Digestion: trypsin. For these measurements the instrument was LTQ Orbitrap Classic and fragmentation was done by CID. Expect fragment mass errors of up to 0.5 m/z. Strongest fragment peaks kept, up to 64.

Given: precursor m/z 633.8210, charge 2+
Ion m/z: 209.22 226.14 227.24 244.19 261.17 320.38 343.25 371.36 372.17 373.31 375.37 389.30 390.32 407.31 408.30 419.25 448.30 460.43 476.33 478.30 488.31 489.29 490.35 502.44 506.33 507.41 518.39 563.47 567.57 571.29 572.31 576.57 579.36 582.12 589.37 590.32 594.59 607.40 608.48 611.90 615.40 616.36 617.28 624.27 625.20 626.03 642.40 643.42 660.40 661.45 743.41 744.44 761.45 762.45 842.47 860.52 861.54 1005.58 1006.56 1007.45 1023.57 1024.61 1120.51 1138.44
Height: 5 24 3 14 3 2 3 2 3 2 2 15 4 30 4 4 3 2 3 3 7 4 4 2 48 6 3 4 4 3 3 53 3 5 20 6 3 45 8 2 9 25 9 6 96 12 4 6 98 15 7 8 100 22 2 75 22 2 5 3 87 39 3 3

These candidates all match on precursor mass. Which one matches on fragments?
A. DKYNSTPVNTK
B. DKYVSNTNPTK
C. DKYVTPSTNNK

Answer: C
The b and y ions that match come to 8 for A, 8 for B and 15 for C.

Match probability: 0.99
What each peak is: y2 261.17; y3 375.37; y4 476.33; y5 563.47; y6 660.40; y7 761.45; y8 860.52; y9 1023.57; y10^2 576.57; b2 244.19; b3 407.31; b4 506.33; b5 607.40; b10 1120.51; y6-H2O 642.40; y6-NH3 643.42; y7-H2O 743.41; y7-NH3 744.44; y8-H2O 842.47; y9-H2O 1005.58; b2-H2O 226.14; b3-H2O 389.30; b4-H2O 488.31; b5-H2O 589.37; a4 478.30; a5 579.36; parent-H2O^2 625.20; b3 M+1 408.30; b4 M+1 507.41; b5 M+1 608.48; y6 M+1 661.45; y7 M+1 762.45; y8 M+1 861.54; y9 M+1 1024.61